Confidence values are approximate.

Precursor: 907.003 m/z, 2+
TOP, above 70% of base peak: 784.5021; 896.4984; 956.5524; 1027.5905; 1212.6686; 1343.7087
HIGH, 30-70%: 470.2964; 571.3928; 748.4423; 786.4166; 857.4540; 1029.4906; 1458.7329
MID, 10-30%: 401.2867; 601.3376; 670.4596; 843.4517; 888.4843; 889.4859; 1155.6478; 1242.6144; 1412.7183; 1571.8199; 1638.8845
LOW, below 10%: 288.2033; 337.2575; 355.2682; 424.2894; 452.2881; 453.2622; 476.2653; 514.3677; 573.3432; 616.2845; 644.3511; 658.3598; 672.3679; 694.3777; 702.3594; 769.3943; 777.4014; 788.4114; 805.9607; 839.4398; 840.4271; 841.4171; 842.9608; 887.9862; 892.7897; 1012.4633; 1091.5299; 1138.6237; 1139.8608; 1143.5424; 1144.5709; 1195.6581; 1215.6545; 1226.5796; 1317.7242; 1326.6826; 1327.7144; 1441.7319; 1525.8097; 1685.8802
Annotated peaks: 288.2033 (y2 +LR), 401.2867 (y3 +L), 514.3677 (y4 +L), 571.3928 (y5 +G), 670.4596 (y6 +V), 784.5021 (y7 +N), 956.5524 (y9 +GD), 1027.5905 (y10 +A), 1155.6478 (y11 +Q), 1212.6686 (y12 +G), 1343.7087 (y13 +M), 1458.7329 (y14 +D), 1571.8199 (y15 +L), 842.9608 (y16++ +I), 355.2682 (b3 +KIL), 470.2964 (b4 +D), 601.3376 (b5 +M), 658.3598 (b6 +G), 786.4166 (b7 +Q), 857.4540 (b8 +A), 1143.5424 (b11 +GDN), 1242.6144 (b12 +V), 1412.7183 (b14 +GL), 1525.8097 (b15 +L), 1638.8845 (b16 +L), 1138.6237 (y11-NH3), 1326.6826 (y13-NH3), 777.4014 (y15-H2O++), 337.2575 (b3-H2O), 452.2881 (b4-H2O), 769.3943 (b7-NH3), 839.4398 (b8-H2O), 840.4271 (b8-NH3), 573.3432 (a5)
Candidate peptides:
- KILDMGQAGDNVGLLLR [firm]
Molecular formula: C78H137N23O24S | Calculated mass: 1811.9928 Da | Intensity explained: 74% | Observed mass: 1811.991 Da

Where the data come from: Sample details: organism: acid mine drainage microbial community; material: biofilm; time: time point 0; setting: laboratory bioreactor, 40 °C, aerobic. The protease here was trypsin. Acquisition details: instrument LTQ Orbitrap Velos, fragmentation CID.